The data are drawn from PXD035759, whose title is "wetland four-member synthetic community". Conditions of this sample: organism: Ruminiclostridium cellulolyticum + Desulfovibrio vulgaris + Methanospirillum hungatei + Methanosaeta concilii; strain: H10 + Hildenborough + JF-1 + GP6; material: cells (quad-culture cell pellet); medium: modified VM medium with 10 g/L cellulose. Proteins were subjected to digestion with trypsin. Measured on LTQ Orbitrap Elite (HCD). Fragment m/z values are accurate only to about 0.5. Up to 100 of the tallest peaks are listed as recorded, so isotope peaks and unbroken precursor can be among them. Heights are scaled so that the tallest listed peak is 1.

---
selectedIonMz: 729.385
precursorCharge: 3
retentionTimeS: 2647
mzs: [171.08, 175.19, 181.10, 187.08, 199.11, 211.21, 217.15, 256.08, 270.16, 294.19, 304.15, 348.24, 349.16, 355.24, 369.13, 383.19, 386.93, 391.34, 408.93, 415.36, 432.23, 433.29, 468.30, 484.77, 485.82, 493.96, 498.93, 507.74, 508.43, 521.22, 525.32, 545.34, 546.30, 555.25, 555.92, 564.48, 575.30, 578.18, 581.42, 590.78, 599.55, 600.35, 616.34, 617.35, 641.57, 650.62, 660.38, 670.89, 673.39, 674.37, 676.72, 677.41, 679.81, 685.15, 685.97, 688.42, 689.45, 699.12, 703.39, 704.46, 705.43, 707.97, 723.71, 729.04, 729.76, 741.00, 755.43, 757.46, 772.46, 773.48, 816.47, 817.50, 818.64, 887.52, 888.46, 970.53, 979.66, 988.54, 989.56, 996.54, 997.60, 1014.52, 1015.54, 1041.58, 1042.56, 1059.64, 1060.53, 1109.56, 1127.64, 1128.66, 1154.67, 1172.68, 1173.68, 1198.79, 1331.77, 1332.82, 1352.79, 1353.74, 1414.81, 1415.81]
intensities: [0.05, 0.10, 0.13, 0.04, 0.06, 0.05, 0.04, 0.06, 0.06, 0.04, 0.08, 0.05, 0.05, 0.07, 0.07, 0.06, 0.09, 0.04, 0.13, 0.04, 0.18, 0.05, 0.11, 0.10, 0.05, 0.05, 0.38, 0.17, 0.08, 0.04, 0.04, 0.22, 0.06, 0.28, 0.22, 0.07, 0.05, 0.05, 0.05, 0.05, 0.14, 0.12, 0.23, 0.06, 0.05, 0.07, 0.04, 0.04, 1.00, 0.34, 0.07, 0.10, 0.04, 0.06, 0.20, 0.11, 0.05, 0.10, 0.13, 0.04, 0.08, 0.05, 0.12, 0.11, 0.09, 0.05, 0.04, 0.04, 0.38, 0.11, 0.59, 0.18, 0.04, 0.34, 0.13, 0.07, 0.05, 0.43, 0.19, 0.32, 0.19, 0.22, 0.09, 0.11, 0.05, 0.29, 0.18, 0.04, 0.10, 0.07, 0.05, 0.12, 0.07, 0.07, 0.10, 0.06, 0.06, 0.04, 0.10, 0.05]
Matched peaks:
y1+: 175.19
b2+: 211.21
a3+: 270.16
y2+: 304.15
y7++: 386.93
b8++: 408.93
y3+: 432.23
y3+ iso1: 433.29
b5+: 468.30
b10-H2O++: 498.93
b10++: 507.74
b6+: 525.32
y4+: 545.34
y4+ iso1: 546.30
b11-H2O++: 555.25
b11++: 564.48
y5+: 616.34
y5+ iso1: 617.35
a7+: 660.38
y6+: 673.39
y6+ iso1: 674.37
y13++: 685.97
b7+: 688.42
b7+ iso1: 689.45
b14-H2O++: 699.12
b14++: 707.97
precursor-H2O+++: 723.71
y7-NH3+: 755.43
b15++: 757.46
y7+: 772.46
y7+ iso1: 773.48
b8+: 816.47
b8+ iso1: 817.50
y8+: 887.52
y8+ iso1: 888.46
y9-H2O+: 970.53
y9+: 988.54
y9+ iso1: 989.56
b10-H2O+: 996.54
b10-H2O+ iso1: 997.60
b10+: 1014.52
b10+ iso1: 1015.54
y10-H2O+: 1041.58
y10+: 1059.64
y10+ iso1: 1060.53
b11+: 1127.64
b11+ iso1: 1128.66
y11-H2O+: 1154.67
y11+: 1172.68
y11+ iso1: 1173.68
b12+: 1198.79
y13-H2O+: 1352.79
b14+: 1414.81
b14+ iso1: 1415.81
Best candidate: IPSAVGYQPTLATDVGALQER
Confidence: 0.99
Mods: none
Calculated monoisotopic mass: 2185.1379 Da
Share of listed intensity explained: 74%
Bond coverage: 16 of 20
Source protein: ATP synthase subunit beta (atpD, B8I579)
Protein positions: 265-285
Taxon: Ruminiclostridium cellulolyticum
Residues whose order the peaks leave open: I1-P2, S3-V5, P9-T10